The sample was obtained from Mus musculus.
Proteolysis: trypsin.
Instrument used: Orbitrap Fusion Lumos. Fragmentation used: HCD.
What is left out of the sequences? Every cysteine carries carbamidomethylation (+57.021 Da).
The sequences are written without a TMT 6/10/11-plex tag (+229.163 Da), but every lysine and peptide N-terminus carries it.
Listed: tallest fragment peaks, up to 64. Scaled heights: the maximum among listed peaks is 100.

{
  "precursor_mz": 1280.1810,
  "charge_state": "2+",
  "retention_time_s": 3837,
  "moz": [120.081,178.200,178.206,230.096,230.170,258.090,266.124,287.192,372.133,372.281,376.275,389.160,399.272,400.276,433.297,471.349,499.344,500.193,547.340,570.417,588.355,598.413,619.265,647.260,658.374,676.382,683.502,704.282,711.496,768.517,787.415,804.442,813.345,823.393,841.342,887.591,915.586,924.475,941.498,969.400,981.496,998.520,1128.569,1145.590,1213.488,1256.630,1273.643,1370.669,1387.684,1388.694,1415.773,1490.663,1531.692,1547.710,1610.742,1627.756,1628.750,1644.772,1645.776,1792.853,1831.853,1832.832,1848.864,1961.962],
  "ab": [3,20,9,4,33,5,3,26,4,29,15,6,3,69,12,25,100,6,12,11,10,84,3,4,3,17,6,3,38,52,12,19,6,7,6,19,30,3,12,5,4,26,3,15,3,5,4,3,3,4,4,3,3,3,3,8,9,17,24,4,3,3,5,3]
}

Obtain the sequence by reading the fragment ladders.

The precursor's neutral mass is 2558.347 Da, given m/z 1280.1810 and charge 2+.

y series read C-terminus first; origin at water plus a proton (19.018):
y1 376.275: +357.257 = K(+229.16)
y2 433.297: +57.022 = G
y3 547.340: +114.043 = N
y4 676.382: +129.042 = E
y5 804.442: +128.060 = Q
y6 941.498: +137.056 = H
y7 998.520: +57.022 = G
y8 1145.590: +147.070 = F
y9 1273.643: +128.053 = Q
y10 1387.684: +114.041 = N
y11 1547.710: +160.026 = C(+57.02)
y12 1644.772: +97.062 = P
y14 1848.864: +204.092 = a gap consistent with F + G
y15 1961.962: +113.098 = L/I
The gap from the last y ion to the whole peptide (MH+) is 597.39, which corresponds to an unassigned stretch

For the b series, read from the N-terminus and start from a proton (1.007):
b1 287.192: +286.185 = G with the terminal +229.16
b2 400.276: +113.084 = L/I
b3 499.344: +99.068 = V
b4 598.413: +99.069 = V
b5 711.496: +113.083 = L/I
b6 768.517: +57.021 = G
b7 915.586: +147.069 = F

Peptide matched to the spectrum: GLVVLGFPCNQFGHQENGK, computed mass 2558.347 Da. The steps do not tell L from I, so the letters chosen there are not shown by the ladders.

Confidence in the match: 99%
Fragment matches: 376.275 -> y1 | 433.297 -> y2 | 547.340 -> y3 | 676.382 -> y4 | 804.442 -> y5 | 941.498 -> y6 | 998.520 -> y7 | 1145.590 -> y8 | 1273.643 -> y9 | 1387.684 -> y10 | 1547.710 -> y11 | 1644.772 -> y12 | 1848.864 -> y14 | 1961.962 -> y15 | 287.192 -> b1 | 400.276 -> b2 | 499.344 -> b3 | 598.413 -> b4 | 711.496 -> b5 | 768.517 -> b6 | 915.586 -> b7 | 658.374 -> y4-18 | 787.415 -> y5-17 | 924.475 -> y6-17 | 1128.569 -> y8-17 | 1256.630 -> y9-17 | 1370.669 -> y10-17 | 1627.756 -> y12-17 | 1831.853 -> y14-17 | 372.281 -> a2 | 471.349 -> a3 | 570.417 -> a4 | 683.502 -> a5 | 887.591 -> a7 | 230.096 -> int. PC-28 | 258.090 -> int. PC | 266.124 -> int. HQ | 372.133 -> int. PCN | 500.193 -> int. PCNQ | 647.260 -> int. PCNQF | 704.282 -> int. PCNQFG | 120.081 -> imm(F) | 230.170 -> cleaved tag | 1388.694 -> y10 13C | 1628.750 -> y12-17 13C | 1645.776 -> y12 13C